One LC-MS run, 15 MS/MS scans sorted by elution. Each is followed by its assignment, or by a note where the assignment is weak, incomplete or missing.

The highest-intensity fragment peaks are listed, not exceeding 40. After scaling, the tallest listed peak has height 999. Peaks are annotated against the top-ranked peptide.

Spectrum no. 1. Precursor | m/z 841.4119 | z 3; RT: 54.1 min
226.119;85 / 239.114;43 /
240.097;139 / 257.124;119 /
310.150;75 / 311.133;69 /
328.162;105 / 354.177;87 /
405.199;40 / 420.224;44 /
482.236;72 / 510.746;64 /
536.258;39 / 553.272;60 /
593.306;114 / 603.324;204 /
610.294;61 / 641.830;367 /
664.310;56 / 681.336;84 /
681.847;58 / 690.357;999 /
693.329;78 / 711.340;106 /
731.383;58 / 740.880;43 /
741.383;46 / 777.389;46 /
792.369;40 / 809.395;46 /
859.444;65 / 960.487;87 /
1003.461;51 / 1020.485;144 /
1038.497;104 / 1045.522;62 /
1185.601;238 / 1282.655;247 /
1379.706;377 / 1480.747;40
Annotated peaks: -
Interpretation: no reliable match

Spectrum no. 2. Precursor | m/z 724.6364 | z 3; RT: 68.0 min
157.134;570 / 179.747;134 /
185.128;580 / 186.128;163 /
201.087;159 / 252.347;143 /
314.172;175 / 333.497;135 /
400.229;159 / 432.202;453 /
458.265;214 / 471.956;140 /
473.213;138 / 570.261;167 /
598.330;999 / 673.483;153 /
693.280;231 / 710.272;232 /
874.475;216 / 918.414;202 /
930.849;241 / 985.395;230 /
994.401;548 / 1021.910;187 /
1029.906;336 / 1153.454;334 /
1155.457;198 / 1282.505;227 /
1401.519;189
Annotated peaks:
- y3, 432.202
- y5, 693.280
- y9, 1153.454
- y10, 1282.505
- y15^2+, 994.401
- y16^2+, 1029.906
- b2, 185.128
- b3, 314.172
- y15-H2O^2+, 985.395
- a2, 157.134
- internal AE, 201.087
Interpretation: IAEFYEHETC[Propionamide]GQC[Carbamidomethyl]TPC[Carbamidomethyl]R
How sure: likely, 70%
Close rivals: anything else, unlikely, 30%

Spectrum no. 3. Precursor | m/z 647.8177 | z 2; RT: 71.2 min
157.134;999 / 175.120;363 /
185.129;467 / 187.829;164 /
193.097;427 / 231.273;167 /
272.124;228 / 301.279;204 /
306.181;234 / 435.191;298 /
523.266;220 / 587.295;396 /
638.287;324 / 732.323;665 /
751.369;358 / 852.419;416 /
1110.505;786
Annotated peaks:
- y1, 175.120
- y4, 523.266
- y5, 638.287
- y6, 751.369
- y7, 852.419
- y9, 1110.505
- b2, 185.129
- a2, 157.134
Interpretation: AIEETLN[Deamidated]QGYR
How sure: confident, 98%
Close rivals: none in contention
Precursor error: +0.6 ppm | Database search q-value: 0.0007 | From protein: 3-isopropylmalate dehydrogenase (leuB, O66607)

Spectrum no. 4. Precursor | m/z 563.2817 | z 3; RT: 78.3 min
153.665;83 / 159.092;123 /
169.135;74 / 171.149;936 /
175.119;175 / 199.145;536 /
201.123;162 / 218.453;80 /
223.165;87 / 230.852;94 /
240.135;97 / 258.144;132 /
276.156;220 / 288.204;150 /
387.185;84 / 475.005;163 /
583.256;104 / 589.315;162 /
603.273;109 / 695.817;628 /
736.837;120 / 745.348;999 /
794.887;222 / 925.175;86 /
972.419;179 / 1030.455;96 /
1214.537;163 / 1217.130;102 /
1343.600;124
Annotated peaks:
- y2, 276.156
- y5, 589.315
- y11^2+, 695.817
- y12^2+, 745.348
- y13^2+, 794.887
- b2, 199.145
- y2-H2O, 258.144
- y3-H2O, 387.185
- y12-NH3^2+, 736.837
- a2, 171.149
- immonium W, 159.092
Interpretation: VVVWDRDGD[Carbamidomethyl]ALEEK
How sure: unlikely, 15%
Close rivals: VVVWDRD[Carbamidomethyl]GDALEEK, unlikely, 10%; VVVWD[Carbamidomethyl]RDGDALEEK, unlikely, 10%; anything else, likely, 65%

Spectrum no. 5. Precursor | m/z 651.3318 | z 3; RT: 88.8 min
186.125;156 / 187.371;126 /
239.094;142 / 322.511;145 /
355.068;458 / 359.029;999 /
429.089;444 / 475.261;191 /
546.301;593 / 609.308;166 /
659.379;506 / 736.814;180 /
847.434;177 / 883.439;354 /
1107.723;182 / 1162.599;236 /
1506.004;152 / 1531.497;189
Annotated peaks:
- y4, 475.261
- y5, 546.301
- y6, 659.379
- y8, 847.434
- y15^2+, 883.439
- b2, 186.125
Interpretation: GKEIRPYEMGMLASVNR picked at isotope +1
How sure: probable, 90%
Close rivals: none in contention
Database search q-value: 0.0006 | From protein: Molybdopterin molybdenumtransferase (moeA1, O66448)

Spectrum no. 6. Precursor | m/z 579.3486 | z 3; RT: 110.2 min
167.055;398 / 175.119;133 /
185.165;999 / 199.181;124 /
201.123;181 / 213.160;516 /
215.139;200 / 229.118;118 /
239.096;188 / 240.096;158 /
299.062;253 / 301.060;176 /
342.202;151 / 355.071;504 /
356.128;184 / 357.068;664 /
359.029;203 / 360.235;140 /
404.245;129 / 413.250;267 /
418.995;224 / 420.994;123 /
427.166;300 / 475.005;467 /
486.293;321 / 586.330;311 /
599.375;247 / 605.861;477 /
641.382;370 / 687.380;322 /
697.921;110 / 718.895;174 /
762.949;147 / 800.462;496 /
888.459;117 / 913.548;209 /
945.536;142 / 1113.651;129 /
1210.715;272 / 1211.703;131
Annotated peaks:
- y1, 175.119
- y2, 360.235
- y4, 586.330
- y5, 687.380
- y6, 800.462
- y7, 913.548
- y10, 1210.715
- y10^2+, 605.861
- y11^2+, 641.382
- y12^2+, 697.921
- b2, 213.160
- b3, 342.202
- a2, 185.165
- internal SL, 201.123
- internal LT, 215.139
- internal VE, 229.118
Interpretation: LVEIAPSLILTPEK[Carbamidomethyl]R
How sure: possible, 60%
Close rivals: LVEIAPSLILTPE[Carbamidomethyl]KR, unlikely, 10%; anything else, unlikely, 30%

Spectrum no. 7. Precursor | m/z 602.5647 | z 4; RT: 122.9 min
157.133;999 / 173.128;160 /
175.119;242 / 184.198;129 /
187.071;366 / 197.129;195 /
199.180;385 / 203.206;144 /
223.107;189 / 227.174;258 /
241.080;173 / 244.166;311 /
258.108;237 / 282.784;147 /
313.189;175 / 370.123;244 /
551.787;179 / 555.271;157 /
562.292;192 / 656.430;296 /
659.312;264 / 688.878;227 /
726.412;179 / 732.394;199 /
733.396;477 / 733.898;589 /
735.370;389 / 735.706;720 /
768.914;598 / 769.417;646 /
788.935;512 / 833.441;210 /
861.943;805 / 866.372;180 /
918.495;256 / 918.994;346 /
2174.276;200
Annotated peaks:
- y13^2+, 733.396
- y14^2+, 768.914
- y15^2+, 833.441
- y16^2+, 861.943
- y17^2+, 918.495
- b3, 313.189
- a2, 157.133
- internal GEA, 258.108
- y13^2+ isotope, 733.898
- y14^2+ isotope, 769.417
- y17^2+ isotope, 918.994
Interpretation: AIQEELGEAGGIKAEIEEYTKK picked at isotope +1
How sure: probable, 90%
Close rivals: none in contention
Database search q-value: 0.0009 | From protein: Lon protease (lon, O66605)

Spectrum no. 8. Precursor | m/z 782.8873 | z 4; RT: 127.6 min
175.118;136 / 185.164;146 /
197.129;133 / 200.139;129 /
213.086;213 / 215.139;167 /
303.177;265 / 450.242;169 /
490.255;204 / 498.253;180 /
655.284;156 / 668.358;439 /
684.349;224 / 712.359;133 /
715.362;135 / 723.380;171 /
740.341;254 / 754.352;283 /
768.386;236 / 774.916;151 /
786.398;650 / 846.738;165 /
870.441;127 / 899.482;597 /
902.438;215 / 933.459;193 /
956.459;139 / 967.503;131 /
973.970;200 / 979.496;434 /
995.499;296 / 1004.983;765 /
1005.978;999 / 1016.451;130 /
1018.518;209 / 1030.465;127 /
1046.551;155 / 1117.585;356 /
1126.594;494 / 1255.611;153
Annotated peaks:
- y4, 450.242
- y6, 684.349
- y9, 995.499
- y9^2+, 498.253
- y18^2+, 1005.978
- b7, 715.362
- b8, 786.398
- b9, 899.482
- b10, 1046.551
- b11, 1117.585
- y13-H2O^2+, 712.359
- y18-CH4SO^2+, 973.970
- b8-H2O, 768.386
- internal VP, 197.129
- internal PD, 213.086
Interpretation: VGKDVSEAIFAPPNC[Carbamidomethyl]TAVFEPDVPHM[Oxidation]GVK picked at isotope +1
How sure: likely, 75%
Close rivals: VGKDVSEAIFAP[Oxidation]PNC[Carbamidomethyl]TAVFEPDVPHMGVK picked at isotope +1, unlikely, 5%; VGKDVSEAIFAPP[Oxidation]NC[Carbamidomethyl]TAVFEPDVPHMGVK picked at isotope +1, unlikely, 5%
From protein: Myo-inositol-1-phosphate synthase GAPDH-like domain-containing protein (aq_1763, O67641)

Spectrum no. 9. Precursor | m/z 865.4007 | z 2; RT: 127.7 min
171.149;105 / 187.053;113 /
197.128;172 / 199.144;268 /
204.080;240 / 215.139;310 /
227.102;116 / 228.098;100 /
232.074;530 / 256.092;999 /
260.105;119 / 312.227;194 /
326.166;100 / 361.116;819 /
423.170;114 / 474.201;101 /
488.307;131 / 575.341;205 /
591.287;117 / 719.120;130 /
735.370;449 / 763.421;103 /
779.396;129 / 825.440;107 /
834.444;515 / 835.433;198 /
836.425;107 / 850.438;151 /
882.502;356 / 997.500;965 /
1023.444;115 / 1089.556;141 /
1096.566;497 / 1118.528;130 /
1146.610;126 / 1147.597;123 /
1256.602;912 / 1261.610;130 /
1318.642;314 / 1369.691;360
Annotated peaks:
- y4, 488.307
- y5, 575.341
- y6, 735.370
- y7, 834.444
- y8, 997.500
- y9, 1096.566
- y10, 1256.602
- y11, 1369.691
- b2, 232.074
- b3, 361.116
- b4, 474.201
- a2, 204.080
- internal C[Carbamidomethyl]V, 260.105
- internal C[Carbamidomethyl]VY, 423.170
Interpretation: GC[Propionamide]EIC[Carbamidomethyl]VYVC[Carbamidomethyl]SDLLK
How sure: likely, 75%
Close rivals: anything else, unlikely, 25%

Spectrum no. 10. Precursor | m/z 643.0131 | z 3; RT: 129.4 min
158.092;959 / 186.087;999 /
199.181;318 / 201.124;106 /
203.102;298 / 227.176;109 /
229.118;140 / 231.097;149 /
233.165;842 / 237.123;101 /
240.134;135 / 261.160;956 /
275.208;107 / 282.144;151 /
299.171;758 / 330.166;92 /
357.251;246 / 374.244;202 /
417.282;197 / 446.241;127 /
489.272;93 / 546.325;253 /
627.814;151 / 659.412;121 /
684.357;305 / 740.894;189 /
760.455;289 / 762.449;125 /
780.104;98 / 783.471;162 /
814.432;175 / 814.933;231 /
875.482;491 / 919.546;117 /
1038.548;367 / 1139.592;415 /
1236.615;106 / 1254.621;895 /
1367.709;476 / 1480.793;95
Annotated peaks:
- y2, 275.208
- y4, 417.282
- y5, 546.325
- y6, 659.412
- y7, 760.455
- y8, 875.482
- y9, 1038.548
- y10, 1139.592
- y11, 1254.621
- y11^2+, 627.814
- y12, 1367.709
- y12^2+, 684.357
- y13, 1480.793
- y13^2+, 740.894
- y14^2+, 814.432
- b2, 186.087
- b3, 299.171
- b4, 446.241
- y11-H2O, 1236.615
- b3-NH3, 282.144
- a2, 158.092
- internal LI-CO, 199.181
- internal ID-CO, 201.124
- internal LI, 227.176
- internal ID, 229.118
- internal IF-CO, 233.165
- internal IF, 261.160
- internal IDT, 330.166
- internal IFL, 374.244
- internal FLID, 489.272
- y14^2+ isotope, 814.933
Interpretation: NAIFLIDTYDTIEAAKK picked at isotope +1
How sure: confident, 99%
Close rivals: none in contention
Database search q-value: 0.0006 | From protein: Nicotinate phosphoribosyltransferase (aq_1056, O67155)

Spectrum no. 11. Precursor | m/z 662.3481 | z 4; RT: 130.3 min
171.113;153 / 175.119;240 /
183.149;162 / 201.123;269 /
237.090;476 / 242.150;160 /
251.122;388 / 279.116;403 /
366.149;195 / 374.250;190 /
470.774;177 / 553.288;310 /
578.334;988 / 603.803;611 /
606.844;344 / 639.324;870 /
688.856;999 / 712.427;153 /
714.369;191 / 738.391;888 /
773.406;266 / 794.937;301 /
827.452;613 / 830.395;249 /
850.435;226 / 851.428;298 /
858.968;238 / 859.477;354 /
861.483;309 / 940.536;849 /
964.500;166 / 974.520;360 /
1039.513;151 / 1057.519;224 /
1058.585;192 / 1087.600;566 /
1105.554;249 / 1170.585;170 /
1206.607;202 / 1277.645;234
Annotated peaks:
- y1, 175.119
- y3, 374.250
- y6, 773.406
- y9, 1105.554
- y9^2+, 553.288
- y10, 1206.607
- y10^2+, 603.803
- y11, 1277.645
- y11^2+, 639.324
- y12^2+, 688.856
- y13^2+, 738.391
- y14^2+, 794.937
- y16^2+, 858.968
- b2, 201.123
- b8, 830.395
- b11, 1057.519
- b12, 1170.585
- y18-NH3^2+, 964.500
- b11-H2O, 1039.513
- internal VA, 171.113
- internal GAI, 242.150
- y16^2+ isotope, 859.477
Interpretation: LSNGETVEVGAIVVATGFQHFDAKR picked at isotope +1
How sure: confident, 99%
Close rivals: none in contention
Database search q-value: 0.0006 | From protein: Heterodisulfide reductase subunit A (hdrA, O66715)

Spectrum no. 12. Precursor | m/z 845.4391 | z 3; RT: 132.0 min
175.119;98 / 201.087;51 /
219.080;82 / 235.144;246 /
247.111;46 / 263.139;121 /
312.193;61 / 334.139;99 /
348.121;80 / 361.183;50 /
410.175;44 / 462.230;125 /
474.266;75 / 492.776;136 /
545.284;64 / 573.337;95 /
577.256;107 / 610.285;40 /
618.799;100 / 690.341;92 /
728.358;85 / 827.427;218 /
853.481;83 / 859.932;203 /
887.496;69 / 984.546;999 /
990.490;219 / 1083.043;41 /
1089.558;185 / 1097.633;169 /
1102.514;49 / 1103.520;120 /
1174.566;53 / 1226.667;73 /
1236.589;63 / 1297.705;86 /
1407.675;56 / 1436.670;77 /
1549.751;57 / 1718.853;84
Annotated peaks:
- y1, 175.119
- y3, 361.183
- y4, 474.266
- y5, 573.337
- y8, 887.496
- y9, 984.546
- y9^2+, 492.776
- y10, 1097.633
- y11, 1226.667
- y12, 1297.705
- b7, 728.358
- b8, 827.427
- b9, 990.490
- b10, 1089.558
- b10^2+, 545.284
- b11, 1236.589
- b11^2+, 618.799
- b13, 1436.670
- b14, 1549.751
- b11-NH3^2+, 610.285
- internal AE, 201.087
- internal M[Oxidation]A, 219.080
- internal VY-CO, 235.144
- internal VM[Oxidation], 247.111
- internal VY, 263.139
- internal M[Oxidation]AE, 348.121
- internal YVM[Oxidation], 410.175
Interpretation: KGENGLEVYVM[Oxidation]AELPSNIVLADR picked at isotope +1
How sure: confident, 99%
Close rivals: none in contention
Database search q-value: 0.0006 | From protein: Phosphoenolpyruvate synthase (ppsA, O67899)

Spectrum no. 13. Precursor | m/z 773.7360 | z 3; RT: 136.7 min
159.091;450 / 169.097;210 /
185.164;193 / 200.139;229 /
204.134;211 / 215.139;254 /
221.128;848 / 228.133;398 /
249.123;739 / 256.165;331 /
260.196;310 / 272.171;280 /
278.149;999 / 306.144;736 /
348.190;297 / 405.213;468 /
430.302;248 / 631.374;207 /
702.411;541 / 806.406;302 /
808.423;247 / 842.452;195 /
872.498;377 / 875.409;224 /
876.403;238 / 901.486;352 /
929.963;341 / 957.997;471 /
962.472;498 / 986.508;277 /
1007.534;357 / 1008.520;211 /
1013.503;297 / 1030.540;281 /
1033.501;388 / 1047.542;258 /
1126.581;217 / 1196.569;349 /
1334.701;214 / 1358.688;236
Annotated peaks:
- y2, 260.196
- y4, 430.302
- y8, 872.498
- y12, 1358.688
- y14^2+, 808.423
- y17^2+, 957.997
- y18^2+, 1007.534
- b2, 306.144
- b3, 405.213
- a2, 278.149
Interpretation: [Carbamidomethyl]-TFVLADEKEDELEDVVAVLK
How sure: unlikely, 15%
Close rivals: TFVLAD[Carbamidomethyl]EKEDELEDVVAVLK, unlikely, 15%; anything else, likely, 70%

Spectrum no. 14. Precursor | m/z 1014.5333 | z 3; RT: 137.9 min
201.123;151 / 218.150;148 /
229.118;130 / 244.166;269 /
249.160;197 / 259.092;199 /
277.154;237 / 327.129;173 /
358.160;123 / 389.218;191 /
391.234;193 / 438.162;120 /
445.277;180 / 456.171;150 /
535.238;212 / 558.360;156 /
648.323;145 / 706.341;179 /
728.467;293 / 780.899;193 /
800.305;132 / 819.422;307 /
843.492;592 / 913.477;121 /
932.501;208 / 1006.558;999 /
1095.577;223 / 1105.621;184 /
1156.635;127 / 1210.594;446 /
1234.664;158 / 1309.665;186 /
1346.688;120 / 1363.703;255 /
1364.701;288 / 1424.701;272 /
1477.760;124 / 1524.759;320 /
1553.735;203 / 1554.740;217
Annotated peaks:
- y2, 218.150
- y4, 445.277
- y5, 558.360
- y7, 728.467
- y8, 843.492
- y9, 1006.558
- y10, 1105.621
- y11, 1234.664
- y12, 1363.703
- b2, 277.154
- b4, 535.238
- b5, 648.323
- b13, 1477.760
- y2-NH3, 201.123
- b14-H2O^2+, 780.899
- a2, 249.160
- internal VE, 229.118
- internal EE, 259.092
- internal VEE, 358.160
- y12 isotope, 1364.701
Interpretation: LYEELGFKPEGTLTVEEVYN[Deamidated]GLLNIAK picked at isotope +1
How sure: probable, 90%
Close rivals: none in contention
From protein: Probable DNA ligase (lig, O67398)

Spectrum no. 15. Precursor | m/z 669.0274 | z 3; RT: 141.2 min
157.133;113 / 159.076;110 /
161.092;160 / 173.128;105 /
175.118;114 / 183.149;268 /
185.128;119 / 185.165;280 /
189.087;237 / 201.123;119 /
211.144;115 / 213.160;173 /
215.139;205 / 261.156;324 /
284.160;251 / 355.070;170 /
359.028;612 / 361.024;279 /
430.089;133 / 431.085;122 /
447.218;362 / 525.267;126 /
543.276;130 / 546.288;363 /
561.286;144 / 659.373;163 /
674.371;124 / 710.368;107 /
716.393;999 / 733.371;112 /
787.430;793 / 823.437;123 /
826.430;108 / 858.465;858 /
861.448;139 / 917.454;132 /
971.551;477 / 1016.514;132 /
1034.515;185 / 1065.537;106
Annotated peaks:
- y3, 261.156
- y4, 447.218
- y5, 546.288
- y6, 659.373
- y7, 716.393
- y8, 787.430
- y9, 858.465
- y10, 971.551
- b2, 189.087
- b6, 561.286
- b7, 674.371
- b10, 1034.515
- b3-H2O, 284.160
- b6-H2O, 543.276
- b10-H2O, 1016.514
- a2, 161.092
- internal AI-CO, 157.133
- internal SA, 159.076
- internal AI, 185.128
- internal VL-CO, 185.165
- internal VL, 213.160
- internal TL, 215.139
Interpretation: STLTSAITC[Carbamidomethyl]VLAAGLVE[Carbamidomethyl]GGK
How sure: likely, 75%
Close rivals: anything else, unlikely, 25%

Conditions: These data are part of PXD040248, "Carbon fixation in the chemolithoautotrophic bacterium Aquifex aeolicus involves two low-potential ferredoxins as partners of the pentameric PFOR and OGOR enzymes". The sample analysed here came from Aquifex aeolicus. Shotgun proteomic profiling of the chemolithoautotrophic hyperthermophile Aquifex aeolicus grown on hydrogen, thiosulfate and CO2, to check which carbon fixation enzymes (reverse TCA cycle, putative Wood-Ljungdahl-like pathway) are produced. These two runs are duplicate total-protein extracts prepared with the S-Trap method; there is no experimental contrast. Recorded for this sample: strain: VF5; material: cells; medium: SME mineral medium with H2/CO2 and thiosulfate; time: late exponential phase; extract: soluble fraction. Protein digestion was performed with trypsin. MS2 spectra: HCD, acquired on Q Exactive.